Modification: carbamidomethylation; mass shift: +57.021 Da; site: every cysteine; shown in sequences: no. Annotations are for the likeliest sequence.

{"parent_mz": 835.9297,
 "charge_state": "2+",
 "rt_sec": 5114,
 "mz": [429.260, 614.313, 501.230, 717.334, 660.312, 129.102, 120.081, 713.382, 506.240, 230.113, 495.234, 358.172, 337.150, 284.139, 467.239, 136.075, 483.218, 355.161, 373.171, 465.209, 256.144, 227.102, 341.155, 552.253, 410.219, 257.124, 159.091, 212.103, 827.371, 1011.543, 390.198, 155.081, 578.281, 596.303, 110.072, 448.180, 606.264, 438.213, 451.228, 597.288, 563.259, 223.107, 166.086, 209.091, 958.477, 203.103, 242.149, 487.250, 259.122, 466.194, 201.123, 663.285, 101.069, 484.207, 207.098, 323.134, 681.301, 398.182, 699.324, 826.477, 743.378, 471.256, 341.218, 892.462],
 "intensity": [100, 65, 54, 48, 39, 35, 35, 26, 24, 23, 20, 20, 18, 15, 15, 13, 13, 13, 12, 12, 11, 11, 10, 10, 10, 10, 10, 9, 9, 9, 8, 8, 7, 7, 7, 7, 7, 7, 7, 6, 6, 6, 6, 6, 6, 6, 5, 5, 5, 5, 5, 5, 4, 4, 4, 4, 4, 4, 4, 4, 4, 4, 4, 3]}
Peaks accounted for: y1 at 166.09 | y2 at 223.11 | y4 at 506.24 | y5 at 563.26 | y6 at 660.31 | y7 at 717.33 | y9 at 958.48 | b3 at 373.17 | b4 at 501.23 | b5 at 614.31 | b6 at 713.38 | b9 at 1011.54 | b2-H2O at 227.10 | b3-H2O at 355.16 | b4-H2O at 483.22 | b4-NH3 at 484.21 | b5-H2O at 596.30 | b5-NH3 at 597.29 | int(GP) at 155.08 | int(GPG) at 212.10 | int(TQ) at 230.11 | int(QI) at 242.15 | int(PW-CO) at 256.14 | int(QQ) at 257.12 | int(PW) at 284.14 | int(QIV) at 341.22 | int(TQQ) at 358.17 | int(GPWG) at 398.18 | int(PGPW) at 438.21 | int(TQQI) at 471.26 | int(PGPWG) at 495.23 | imm F at 120.08 | imm W at 159.09
Top candidate: [Acetyl]-TTQQIVLQGPGPWGF
ID confidence: 0.99
PTMs: acetylation on the N-terminus; Chemical formula: C78H115N19O22; Calculated mass: 1669.8464 Da; Mass error: -0.9 ppm; Intensity explained: 61%; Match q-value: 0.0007; Protein match: PDZ and LIM domain protein 1 (Pdlim1, O70400); Protein positions: 2-16; Order taken from the database: T1-Q3, L7-Q8, P12-W13

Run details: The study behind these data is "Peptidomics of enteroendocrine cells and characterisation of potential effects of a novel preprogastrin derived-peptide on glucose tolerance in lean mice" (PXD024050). The sample comes from Mus musculus. These are peptides measured without any protease digest. The instrument in this experiment was Q Exactive.